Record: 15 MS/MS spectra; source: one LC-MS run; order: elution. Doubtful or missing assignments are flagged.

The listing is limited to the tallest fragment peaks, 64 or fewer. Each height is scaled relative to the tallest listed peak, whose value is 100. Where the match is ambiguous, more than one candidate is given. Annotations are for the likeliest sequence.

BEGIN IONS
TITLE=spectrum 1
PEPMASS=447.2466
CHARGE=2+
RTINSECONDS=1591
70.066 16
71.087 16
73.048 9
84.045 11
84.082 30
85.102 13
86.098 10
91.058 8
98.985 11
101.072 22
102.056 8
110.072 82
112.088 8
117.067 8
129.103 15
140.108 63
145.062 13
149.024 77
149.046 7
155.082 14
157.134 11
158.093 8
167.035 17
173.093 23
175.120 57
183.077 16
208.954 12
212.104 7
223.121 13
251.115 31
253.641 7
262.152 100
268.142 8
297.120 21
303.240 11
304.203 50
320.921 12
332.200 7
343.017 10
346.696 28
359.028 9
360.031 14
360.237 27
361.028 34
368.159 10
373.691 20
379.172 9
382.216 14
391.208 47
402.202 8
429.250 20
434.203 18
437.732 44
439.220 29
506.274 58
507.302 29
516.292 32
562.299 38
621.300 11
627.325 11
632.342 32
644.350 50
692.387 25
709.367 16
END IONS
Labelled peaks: 262.152 -> y2; 175.120 -> y1; 304.203 -> a2; 562.299 -> y5; 632.342 -> b5; 84.082 -> imm K-NH3; 434.203 -> y4; 709.367 -> y6; 157.134 -> a1; 112.088 -> imm R-NH3; 158.093 -> y1-NH3; 332.200 -> b2
Peptide call: K(+56.03)FKGDSR, 90%
Modified residues: propionylation on K1; Monoisotopic mass: 892.4767 Da; Order not shown by the fragments: G4-D5

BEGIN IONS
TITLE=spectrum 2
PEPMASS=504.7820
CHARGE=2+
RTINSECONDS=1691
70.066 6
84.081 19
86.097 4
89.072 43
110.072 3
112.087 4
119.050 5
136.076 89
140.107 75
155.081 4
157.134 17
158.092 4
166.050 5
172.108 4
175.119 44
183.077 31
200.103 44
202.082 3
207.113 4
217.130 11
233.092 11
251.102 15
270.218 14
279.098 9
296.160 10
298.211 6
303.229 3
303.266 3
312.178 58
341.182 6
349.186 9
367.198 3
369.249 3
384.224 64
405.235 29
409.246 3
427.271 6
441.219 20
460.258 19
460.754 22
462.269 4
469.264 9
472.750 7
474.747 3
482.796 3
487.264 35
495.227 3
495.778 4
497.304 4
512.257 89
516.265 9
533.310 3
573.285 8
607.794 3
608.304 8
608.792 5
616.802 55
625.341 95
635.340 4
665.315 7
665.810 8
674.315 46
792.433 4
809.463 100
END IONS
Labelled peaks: 809.463 -> y6; 625.341 -> y5; 512.257 -> y4; 384.224 -> b3; 312.178 -> y2; 200.103 -> b2; 175.119 -> y1; 183.077 -> b2-NH3; 405.235 -> y6^2+; 460.754 -> y7-NH3^2+; 441.219 -> y3; 460.258 -> y7-H2O^2+; 270.218 -> int K(+56.03)I-CO; 469.264 -> y7^2+; 298.211 -> int K(+56.03)I; 112.087 -> imm R-NH3; 158.092 -> y1-NH3; 86.097 -> imm L/I; 792.433 -> y6-NH3; 172.108 -> a2; 497.304 -> b4; 495.778 -> precursor-H2O^2+; 367.198 -> b3-NH3; 495.227 -> y4-NH3; 369.249 -> int K(+56.03)IA; 110.072 -> imm H
Peptide call: AQK(+56.03)IAEHR, 90%
Modified residues: propionylation on K3; Monoisotopic mass: 1007.5512 Da; Order not shown by the fragments: none

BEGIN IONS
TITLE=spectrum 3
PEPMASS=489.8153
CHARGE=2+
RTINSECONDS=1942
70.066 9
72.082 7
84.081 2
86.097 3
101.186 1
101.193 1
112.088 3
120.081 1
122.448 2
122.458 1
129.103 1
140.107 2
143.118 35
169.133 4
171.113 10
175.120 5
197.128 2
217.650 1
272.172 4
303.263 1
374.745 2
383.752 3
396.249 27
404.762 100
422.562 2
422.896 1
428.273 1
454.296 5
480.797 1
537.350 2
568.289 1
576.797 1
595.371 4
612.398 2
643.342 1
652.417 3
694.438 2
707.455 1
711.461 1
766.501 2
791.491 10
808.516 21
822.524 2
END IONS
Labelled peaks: 404.762 -> y6^2+; 143.118 -> a2; 396.249 -> y6-NH3^2+; 808.516 -> y6; 791.491 -> y6-NH3; 171.113 -> b2; 70.066 -> imm P; 72.082 -> imm V; 175.120 -> y1; 454.296 -> y7^2+; 272.172 -> y2; 595.371 -> y4-NH3; 169.133 -> int VP-CO; 112.088 -> imm R-NH3; 694.438 -> y5-NH3; 197.128 -> int VP; 612.398 -> y4; 537.350 -> int PVK(+56.03)R; 711.461 -> y5; 707.455 -> b6; 428.273 -> y3
Peptide call: AVPVK(+56.03)RPR, 90%
Modified residues: propionylation on K5; Monoisotopic mass: 977.6134 Da; Order not shown by the fragments: none

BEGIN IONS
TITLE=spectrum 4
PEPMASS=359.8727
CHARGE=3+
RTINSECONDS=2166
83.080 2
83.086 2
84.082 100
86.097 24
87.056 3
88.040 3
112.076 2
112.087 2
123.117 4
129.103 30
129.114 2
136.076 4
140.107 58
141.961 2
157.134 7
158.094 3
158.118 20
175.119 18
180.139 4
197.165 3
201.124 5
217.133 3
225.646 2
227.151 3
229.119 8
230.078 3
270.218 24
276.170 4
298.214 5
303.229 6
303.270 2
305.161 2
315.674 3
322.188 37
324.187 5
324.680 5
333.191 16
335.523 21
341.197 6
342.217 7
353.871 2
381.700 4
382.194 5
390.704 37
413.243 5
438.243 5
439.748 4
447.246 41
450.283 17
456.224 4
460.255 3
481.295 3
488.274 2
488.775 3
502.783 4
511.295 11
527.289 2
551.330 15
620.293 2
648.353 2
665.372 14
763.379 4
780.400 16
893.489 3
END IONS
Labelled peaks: 84.082 -> imm K-NH3; 447.246 -> y7^2+; 322.188 -> y2; 390.704 -> y6^2+; 86.097 -> imm L/I; 270.218 -> a2; 175.119 -> y1; 450.283 -> y3; 333.191 -> y5^2+; 780.400 -> y6; 551.330 -> y4; 665.372 -> y5; 229.119 -> int LD; 157.134 -> a1; 438.243 -> y7-H2O^2+; 298.214 -> b2; 201.124 -> int LD-CO; 382.194 -> y6-NH3^2+; 324.680 -> y5-NH3^2+; 324.187 -> y5-H2O^2+; 413.243 -> b3; 763.379 -> y6-NH3; 276.170 -> y4^2+; 381.700 -> y6-H2O^2+; 88.040 -> imm D; 230.078 -> int DN; 217.133 -> y3-NH3^2+; 893.489 -> y7; 87.056 -> imm N; 158.094 -> y1-NH3; 648.353 -> y5-NH3; 305.161 -> y2-NH3; 353.871 -> precursor-H2O^3+; 225.646 -> y3^2+; 527.289 -> b4; 129.114 -> imm R; 112.087 -> imm R-NH3
Peptide call: K(+56.03)LDNTKFR, 85%; none of these, 15%
Modified residues: propionylation on K1; Monoisotopic mass: 1076.5978 Da; Order not shown by the fragments: none

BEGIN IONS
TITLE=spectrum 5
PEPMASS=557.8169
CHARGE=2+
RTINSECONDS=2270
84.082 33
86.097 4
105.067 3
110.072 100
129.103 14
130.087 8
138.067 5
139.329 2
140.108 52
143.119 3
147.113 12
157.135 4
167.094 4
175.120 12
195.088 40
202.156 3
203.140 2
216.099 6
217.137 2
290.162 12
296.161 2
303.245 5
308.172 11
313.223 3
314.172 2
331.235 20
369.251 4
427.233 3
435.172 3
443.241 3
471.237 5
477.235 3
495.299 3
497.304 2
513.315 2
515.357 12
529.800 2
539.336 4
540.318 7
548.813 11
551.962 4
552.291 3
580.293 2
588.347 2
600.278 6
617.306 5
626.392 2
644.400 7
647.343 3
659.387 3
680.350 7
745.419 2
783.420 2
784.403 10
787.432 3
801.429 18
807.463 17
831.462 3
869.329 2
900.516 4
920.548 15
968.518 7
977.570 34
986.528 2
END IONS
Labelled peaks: 110.072 -> imm H; 195.088 -> b2; 977.570 -> y7; 84.082 -> imm K-NH3; 331.235 -> y2; 807.463 -> y5; 920.548 -> y6; 129.103 -> y1-H2O; 147.113 -> y1; 515.357 -> y3; 290.162 -> b3-H2O; 548.813 -> precursor-H2O^2+; 308.172 -> b3; 784.403 -> b6; 130.087 -> y1-NH3; 644.400 -> y4; 968.518 -> b7; 600.278 -> b5; 471.237 -> b4; 167.094 -> a2; 86.097 -> imm L/I; 369.251 -> int K(+56.03)K(+56.03); 313.223 -> y2-H2O; 443.241 -> a4; 477.235 -> int YEK(+56.03); 296.161 -> int EK(+56.03)-H2O; 626.392 -> y4-H2O; 314.172 -> int EK(+56.03)
Peptide call: HGLYEK(+56.03)K(+56.03)K, 90%
Modified residues: propionylation on K6 and propionylation on K7; Monoisotopic mass: 1113.6182 Da; Order not shown by the fragments: none

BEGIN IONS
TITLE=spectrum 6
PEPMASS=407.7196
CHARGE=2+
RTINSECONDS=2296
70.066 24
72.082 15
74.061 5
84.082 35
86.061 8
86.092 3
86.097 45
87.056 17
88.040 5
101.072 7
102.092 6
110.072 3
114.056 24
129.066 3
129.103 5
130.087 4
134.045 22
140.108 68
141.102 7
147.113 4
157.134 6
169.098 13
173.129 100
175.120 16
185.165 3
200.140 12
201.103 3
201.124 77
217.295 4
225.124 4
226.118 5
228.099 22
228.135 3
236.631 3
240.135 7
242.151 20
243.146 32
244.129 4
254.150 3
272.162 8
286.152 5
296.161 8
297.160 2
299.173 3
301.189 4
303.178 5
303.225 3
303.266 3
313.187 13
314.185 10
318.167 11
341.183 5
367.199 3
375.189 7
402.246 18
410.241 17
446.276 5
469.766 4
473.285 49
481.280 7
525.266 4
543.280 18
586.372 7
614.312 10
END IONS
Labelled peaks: 173.129 -> a2; 201.124 -> b2; 86.097 -> imm L/I; 70.066 -> imm P; 134.045 -> y1; 543.280 -> y5; 410.241 -> int PAGK(+56.03); 313.187 -> int AGK(+56.03); 318.167 -> y2; 614.312 -> y6; 272.162 -> b3; 375.189 -> y3; 240.135 -> int APA; 88.040 -> imm D; 226.118 -> int PAG; 525.266 -> y5-H2O; 254.150 -> b3-H2O
Peptide call: SLAPAGK(+56.03)D, 90%
Modified residues: propionylation on K7; Monoisotopic mass: 813.4232 Da; Order not shown by the fragments: S1-L2, P4-A5

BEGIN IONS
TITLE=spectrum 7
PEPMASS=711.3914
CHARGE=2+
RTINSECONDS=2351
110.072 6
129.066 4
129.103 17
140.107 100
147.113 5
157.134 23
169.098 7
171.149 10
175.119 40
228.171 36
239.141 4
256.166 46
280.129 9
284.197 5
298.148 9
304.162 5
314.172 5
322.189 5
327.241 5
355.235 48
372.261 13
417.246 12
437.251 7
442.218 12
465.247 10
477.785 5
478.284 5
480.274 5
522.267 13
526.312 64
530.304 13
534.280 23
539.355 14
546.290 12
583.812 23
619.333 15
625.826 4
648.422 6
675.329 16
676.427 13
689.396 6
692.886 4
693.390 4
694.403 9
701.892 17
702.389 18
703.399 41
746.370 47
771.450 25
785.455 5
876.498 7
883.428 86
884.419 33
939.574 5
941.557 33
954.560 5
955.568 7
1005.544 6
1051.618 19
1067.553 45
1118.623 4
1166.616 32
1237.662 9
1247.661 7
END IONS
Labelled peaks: 883.428 -> y7; 355.235 -> b3; 746.370 -> y6; 256.166 -> b2; 1067.553 -> y8; 175.119 -> y1; 228.171 -> a2; 1166.616 -> y9; 157.134 -> a1; 534.280 -> y8^2+; 583.812 -> y9^2+; 702.389 -> precursor-H2O^2+; 675.329 -> y5; 619.333 -> y10^2+; 539.355 -> b4; 522.267 -> int K(+56.03)HAE; 417.246 -> y3; 546.290 -> y4; 442.218 -> y7^2+; 1237.662 -> y10; 1247.661 -> b10; 876.498 -> b7; 110.072 -> imm H; 1005.544 -> b8; 327.241 -> a3; 304.162 -> y2; 284.197 -> int VK(+56.03); 322.189 -> int K(+56.03)H; 1118.623 -> b9; 239.141 -> b2-NH3
Peptide call: K(+56.03)AVK(+56.03)HAEELER, 80%; (+56.03)-KAVK(+56.03)HAEELER, 5%
The doubt is over which residue is modified.

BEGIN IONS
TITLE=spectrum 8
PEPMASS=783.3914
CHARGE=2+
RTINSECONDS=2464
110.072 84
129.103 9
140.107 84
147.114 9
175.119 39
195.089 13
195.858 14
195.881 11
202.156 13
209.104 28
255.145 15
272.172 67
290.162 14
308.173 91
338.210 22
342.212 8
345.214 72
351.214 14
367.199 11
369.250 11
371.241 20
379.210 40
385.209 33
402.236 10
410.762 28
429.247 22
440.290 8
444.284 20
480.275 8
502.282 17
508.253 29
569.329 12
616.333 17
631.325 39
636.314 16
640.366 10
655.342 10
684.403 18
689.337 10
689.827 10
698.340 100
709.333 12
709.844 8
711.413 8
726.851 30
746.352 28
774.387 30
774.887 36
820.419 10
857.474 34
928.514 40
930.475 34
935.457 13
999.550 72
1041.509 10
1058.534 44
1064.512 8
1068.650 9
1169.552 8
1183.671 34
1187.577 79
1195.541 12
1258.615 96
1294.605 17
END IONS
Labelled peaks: 698.340 -> y11^2+; 1258.615 -> y10; 308.173 -> b3; 110.072 -> imm H; 1187.577 -> y9; 272.172 -> y2; 1058.534 -> y8; 379.210 -> b4; 175.119 -> y1; 631.325 -> y5; 774.887 -> precursor-NH3^2+; 930.475 -> y7; 726.851 -> y12^2+; 774.387 -> precursor-H2O^2+; 508.253 -> b5; 209.104 -> int HA; 746.352 -> y6; 371.241 -> y3; 502.282 -> y4; 1294.605 -> b11; 636.314 -> b6; 255.145 -> y2-NH3; 351.214 -> a4; 290.162 -> b3-H2O; 195.089 -> int GH; 935.457 -> b8; 1195.541 -> b10; 689.337 -> y11-H2O^2+; 1041.509 -> y8-NH3; 689.827 -> y11-NH3^2+; 1064.512 -> b9
Peptide call: LGHAEQK(+56.03)DEMVPR, 90%
Modified residues: propionylation on K7; Monoisotopic mass: 1564.7668 Da; Order not shown by the fragments: none

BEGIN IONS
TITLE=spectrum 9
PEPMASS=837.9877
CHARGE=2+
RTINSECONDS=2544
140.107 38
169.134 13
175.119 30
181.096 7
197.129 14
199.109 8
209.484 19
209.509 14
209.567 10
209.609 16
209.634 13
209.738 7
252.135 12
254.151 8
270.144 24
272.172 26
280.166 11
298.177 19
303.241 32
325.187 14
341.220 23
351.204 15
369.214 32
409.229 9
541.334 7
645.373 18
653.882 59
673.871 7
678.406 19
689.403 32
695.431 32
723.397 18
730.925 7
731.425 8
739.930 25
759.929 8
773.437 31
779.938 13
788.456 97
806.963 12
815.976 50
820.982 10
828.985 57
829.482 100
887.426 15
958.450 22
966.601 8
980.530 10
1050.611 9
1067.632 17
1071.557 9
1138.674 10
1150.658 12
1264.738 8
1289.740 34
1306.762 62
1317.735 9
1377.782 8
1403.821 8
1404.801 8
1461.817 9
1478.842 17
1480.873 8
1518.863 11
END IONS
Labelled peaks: 829.482 -> precursor-NH3^2+; 788.456 -> y15^2+; 1306.762 -> y12; 653.882 -> y12^2+; 828.985 -> precursor-H2O^2+; 1289.740 -> y12-NH3; 689.403 -> y13^2+; 369.214 -> b4; 695.431 -> y6; 175.119 -> y1; 272.172 -> y2; 739.930 -> y14^2+; 270.144 -> int PTA; 341.220 -> a4; 298.177 -> b3; 678.406 -> y6-NH3; 645.373 -> y12-NH3^2+; 1478.842 -> y14; 1067.632 -> y9; 351.204 -> b4-H2O; 197.129 -> b2; 169.134 -> a2; 779.938 -> y15-NH3^2+; 252.135 -> int PTA-H2O; 280.166 -> b3-H2O; 980.530 -> b10; 1138.674 -> y10; 1050.611 -> y9-NH3; 1461.817 -> y14-NH3; 1403.821 -> b14; 1377.782 -> y13; 966.601 -> y8; 731.425 -> y14-NH3^2+; 199.109 -> int PT; 181.096 -> int PT-H2O; 730.925 -> y14-H2O^2+
Peptide call: VPTAPAATSK(+56.03)PGLRPR, 90%
Modified residues: propionylation on K10; Monoisotopic mass: 1673.9577 Da; Order not shown by the fragments: P5-A6, S9-K10, P11-R14

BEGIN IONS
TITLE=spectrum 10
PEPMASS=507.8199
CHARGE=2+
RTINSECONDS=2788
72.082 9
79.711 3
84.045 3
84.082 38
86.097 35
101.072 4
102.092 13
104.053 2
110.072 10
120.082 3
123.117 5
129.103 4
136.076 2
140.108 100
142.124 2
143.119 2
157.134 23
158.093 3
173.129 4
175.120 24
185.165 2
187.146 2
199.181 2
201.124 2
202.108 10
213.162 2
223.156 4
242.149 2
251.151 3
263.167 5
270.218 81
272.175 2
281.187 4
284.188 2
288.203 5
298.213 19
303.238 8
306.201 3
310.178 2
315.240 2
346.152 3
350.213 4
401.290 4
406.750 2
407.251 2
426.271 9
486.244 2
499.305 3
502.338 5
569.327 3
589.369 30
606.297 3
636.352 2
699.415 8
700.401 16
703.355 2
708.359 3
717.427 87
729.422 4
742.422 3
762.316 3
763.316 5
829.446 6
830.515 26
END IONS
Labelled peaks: 717.427 -> y6; 270.218 -> a2; 86.097 -> imm L/I; 589.369 -> y5; 830.515 -> y7; 175.120 -> y1; 157.134 -> a1; 298.213 -> b2; 700.401 -> y6-NH3; 426.271 -> b3; 699.415 -> y6-H2O; 288.203 -> y2; 502.338 -> y4; 350.213 -> y6-H2O^2+; 281.187 -> b2-NH3; 101.072 -> imm Q; 401.290 -> y3; 499.305 -> precursor-NH3^2+; 84.045 -> imm Q-NH3; 158.093 -> y1-NH3; 242.149 -> int LQ; 407.251 -> y7-NH3^2+; 406.750 -> y7-H2O^2+
Peptide call: K(+56.03)LQSTLLR, 90%
Modified residues: propionylation on K1; Monoisotopic mass: 1013.6233 Da; Order not shown by the fragments: none

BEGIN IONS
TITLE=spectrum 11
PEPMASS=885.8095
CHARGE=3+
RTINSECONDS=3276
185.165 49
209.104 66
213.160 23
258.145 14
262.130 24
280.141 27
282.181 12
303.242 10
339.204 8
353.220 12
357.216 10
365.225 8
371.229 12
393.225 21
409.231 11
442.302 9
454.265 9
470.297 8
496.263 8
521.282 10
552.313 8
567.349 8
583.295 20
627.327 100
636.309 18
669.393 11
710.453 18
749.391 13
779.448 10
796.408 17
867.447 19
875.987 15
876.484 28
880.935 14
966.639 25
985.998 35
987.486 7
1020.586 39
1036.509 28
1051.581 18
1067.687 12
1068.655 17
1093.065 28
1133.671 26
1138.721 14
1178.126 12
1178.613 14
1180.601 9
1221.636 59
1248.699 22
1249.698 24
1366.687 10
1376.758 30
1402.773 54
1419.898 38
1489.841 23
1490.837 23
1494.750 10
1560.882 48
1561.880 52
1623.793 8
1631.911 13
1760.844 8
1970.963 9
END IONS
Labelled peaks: 1221.636 -> y21^2+; 185.165 -> a2; 985.998 -> y16^2+; 1093.065 -> y18^2+; 1036.509 -> y17^2+; 213.160 -> b2; 583.295 -> y5; 867.447 -> y8; 1051.581 -> y9; 796.408 -> y7; 880.935 -> y14^2+; 258.145 -> int SGI; 371.229 -> int SGII; 1178.126 -> y20^2+; 282.181 -> b3-H2O; 409.231 -> y3; 357.216 -> b4; 1366.687 -> y11; 1494.750 -> y12; 1970.963 -> y16; 1180.601 -> y10; 442.302 -> a5; 496.263 -> y4; 1760.844 -> y14; 339.204 -> b4-H2O; 1623.793 -> y13; 470.297 -> b5
Peptide call: IVSGIITPIHEQWEK(+56.03)ANVSSPHR at M+1, 90%
Modified residues: propionylation on K15; Monoisotopic mass: 2653.3976 Da; Order not shown by the fragments: I1-V2, P8-I9, N17-V18, P21-R23

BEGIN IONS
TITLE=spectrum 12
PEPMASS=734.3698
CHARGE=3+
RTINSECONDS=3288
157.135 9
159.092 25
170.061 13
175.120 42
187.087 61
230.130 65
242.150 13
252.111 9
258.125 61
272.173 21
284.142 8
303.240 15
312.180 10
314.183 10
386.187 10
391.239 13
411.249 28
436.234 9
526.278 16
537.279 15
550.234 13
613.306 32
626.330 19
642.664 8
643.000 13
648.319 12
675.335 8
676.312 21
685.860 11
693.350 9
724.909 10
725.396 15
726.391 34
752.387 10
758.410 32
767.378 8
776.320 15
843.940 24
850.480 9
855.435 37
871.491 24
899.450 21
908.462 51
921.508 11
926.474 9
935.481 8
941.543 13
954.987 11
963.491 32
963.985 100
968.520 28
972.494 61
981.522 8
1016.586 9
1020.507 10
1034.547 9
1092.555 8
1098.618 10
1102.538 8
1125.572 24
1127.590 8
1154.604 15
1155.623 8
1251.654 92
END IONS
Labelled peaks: 963.985 -> y15-NH3^2+; 1251.654 -> y10; 230.130 -> a2; 972.494 -> y15^2+; 258.125 -> b2; 908.462 -> y14^2+; 175.120 -> y1; 855.435 -> y7; 726.391 -> y6; 613.306 -> y5; 963.491 -> y15-H2O^2+; 411.249 -> y3; 968.520 -> y8; 159.092 -> imm W; 843.940 -> y13^2+; 899.450 -> y14-H2O^2+; 626.330 -> y10^2+; 526.278 -> y4; 1154.604 -> y9; 685.860 -> y11-H2O^2+; 386.187 -> b3; 312.180 -> y2; 252.111 -> int NH; 436.234 -> int K(+56.03)NH; 284.142 -> int PW
Peptide call: AWQEK(+56.03)NHPWLELSDVHR, 90%
Modified residues: propionylation on K5; Monoisotopic mass: 2200.0814 Da; Order not shown by the fragments: A1-W2, K5-H7

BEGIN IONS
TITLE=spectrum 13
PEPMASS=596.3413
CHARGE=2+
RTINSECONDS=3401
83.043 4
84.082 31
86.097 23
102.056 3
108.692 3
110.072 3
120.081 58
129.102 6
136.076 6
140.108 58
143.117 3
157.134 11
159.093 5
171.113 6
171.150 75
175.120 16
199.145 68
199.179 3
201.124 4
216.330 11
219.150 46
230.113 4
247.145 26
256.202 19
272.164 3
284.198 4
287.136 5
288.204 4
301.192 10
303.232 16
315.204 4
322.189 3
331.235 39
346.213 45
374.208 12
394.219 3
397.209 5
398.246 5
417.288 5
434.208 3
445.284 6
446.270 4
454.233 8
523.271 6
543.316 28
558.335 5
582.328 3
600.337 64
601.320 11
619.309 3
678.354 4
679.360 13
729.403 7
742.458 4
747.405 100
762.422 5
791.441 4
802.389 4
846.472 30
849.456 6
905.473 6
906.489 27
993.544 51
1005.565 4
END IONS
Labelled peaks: 747.405 -> y6; 171.150 -> a2; 199.145 -> b2; 600.337 -> y5; 120.081 -> imm F; 993.544 -> y8; 219.150 -> int VF-CO; 346.213 -> b3; 331.235 -> y2; 84.082 -> imm K-NH3; 846.472 -> y7; 543.316 -> y4; 247.145 -> int VF; 374.208 -> y6^2+; 454.233 -> int GPDK(+56.03); 729.403 -> y6-H2O; 129.102 -> y1-H2O; 445.284 -> b4; 417.288 -> a4; 397.209 -> int PDK(+56.03); 582.328 -> y5-H2O
Peptide call: VVFVFGPDK(+56.03)K, 85%; VVFVFGPDKK(+56.03), 5%
The doubt is over which residue is modified.
Modified residues: propionylation on K9; Monoisotopic mass: 1190.6699 Da; Order not shown by the fragments: P7-D8, K9-K10

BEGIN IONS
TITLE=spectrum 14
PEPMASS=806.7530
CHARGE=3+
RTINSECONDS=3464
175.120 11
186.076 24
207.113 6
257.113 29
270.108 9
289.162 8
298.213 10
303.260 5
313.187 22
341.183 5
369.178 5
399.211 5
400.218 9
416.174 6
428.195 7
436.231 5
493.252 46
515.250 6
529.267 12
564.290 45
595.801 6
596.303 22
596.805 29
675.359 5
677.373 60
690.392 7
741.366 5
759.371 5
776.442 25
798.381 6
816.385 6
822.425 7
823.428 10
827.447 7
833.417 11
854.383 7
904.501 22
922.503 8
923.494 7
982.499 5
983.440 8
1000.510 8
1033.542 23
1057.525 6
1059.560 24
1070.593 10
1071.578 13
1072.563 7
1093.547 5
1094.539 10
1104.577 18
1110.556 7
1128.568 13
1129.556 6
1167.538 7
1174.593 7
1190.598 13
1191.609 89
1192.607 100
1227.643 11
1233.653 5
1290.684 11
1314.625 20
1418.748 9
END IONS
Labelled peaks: 1192.607 -> y11 iso1; 1191.609 -> y11; 677.373 -> y6; 493.252 -> y4; 564.290 -> y5; 596.805 -> y11^2+ iso1; 776.442 -> y7; 1033.542 -> y9; 904.501 -> y8; 596.303 -> y11^2+; 313.187 -> b3; 1104.577 -> y10; 1128.568 -> b13; 529.267 -> b12^2+; 1227.643 -> b14; 1290.684 -> y12; 175.120 -> y1; 400.218 -> b4; 1418.748 -> y14; 1000.510 -> b11; 289.162 -> y2; 1110.556 -> b13-H2O; 1174.593 -> y11-NH3; 1057.525 -> b12; 798.381 -> b10-H2O; 816.385 -> b10; 436.231 -> y3; 759.371 -> b9; 982.499 -> b11-H2O
Peptide call: AGK(+56.03)SSGSGAGK(+56.03)GAVSAEQVIAGFNR, 85%; none of these, 15%
Modified residues: propionylation on K3 and propionylation on K11; Monoisotopic mass: 2417.2299 Da; Order not shown by the fragments: A1-K3, S5-A9

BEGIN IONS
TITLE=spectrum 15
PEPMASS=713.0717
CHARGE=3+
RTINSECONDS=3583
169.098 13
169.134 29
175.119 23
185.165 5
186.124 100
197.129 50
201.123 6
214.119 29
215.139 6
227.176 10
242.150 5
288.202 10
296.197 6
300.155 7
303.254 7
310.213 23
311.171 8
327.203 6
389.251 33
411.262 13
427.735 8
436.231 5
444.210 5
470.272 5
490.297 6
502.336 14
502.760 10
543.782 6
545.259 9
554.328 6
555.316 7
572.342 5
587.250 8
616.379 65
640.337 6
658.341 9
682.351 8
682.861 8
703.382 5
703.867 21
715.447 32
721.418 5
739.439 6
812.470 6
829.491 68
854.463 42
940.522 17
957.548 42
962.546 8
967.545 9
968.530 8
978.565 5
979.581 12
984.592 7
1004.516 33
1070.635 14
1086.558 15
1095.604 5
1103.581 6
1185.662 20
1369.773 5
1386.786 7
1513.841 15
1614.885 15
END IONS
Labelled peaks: 186.124 -> a2; 829.491 -> y7; 616.379 -> y5; 197.129 -> int VP; 957.548 -> y8; 389.251 -> y3; 715.447 -> y6; 169.134 -> int VP-CO; 214.119 -> b2; 175.119 -> y1; 310.213 -> int PVI; 1185.662 -> y10; 940.522 -> y8-NH3; 1614.885 -> y14; 1513.841 -> y13; 1070.635 -> y9; 502.336 -> y4; 411.262 -> int PVIT; 288.202 -> y2; 311.171 -> b3; 962.546 -> y17^2+; 555.316 -> int PVITGS; 300.155 -> int K(+56.03)D; 812.470 -> y7-NH3; 215.139 -> int IT; 327.203 -> int VNI; 296.197 -> int VPV; 470.272 -> y8-H2O^2+; 444.210 -> int GSK(+56.03)D; 242.150 -> int LQ; 1369.773 -> y11
Peptide call: NVPVITGSK(+56.03)DLQNVNITLR, 90%
Modified residues: propionylation on K9; Monoisotopic mass: 2136.1903 Da; Order not shown by the fragments: N1-V2, V4-I5, G7-S8

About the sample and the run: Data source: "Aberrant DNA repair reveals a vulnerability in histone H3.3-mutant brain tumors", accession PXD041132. Taxon: Homo sapiens. The sample: strain: U2OS; material: cells (histone gel bands from total extract). The proteins were cleaved with trypsin. The instrument in this experiment was Q Exactive HF; ions were fragmented by HCD.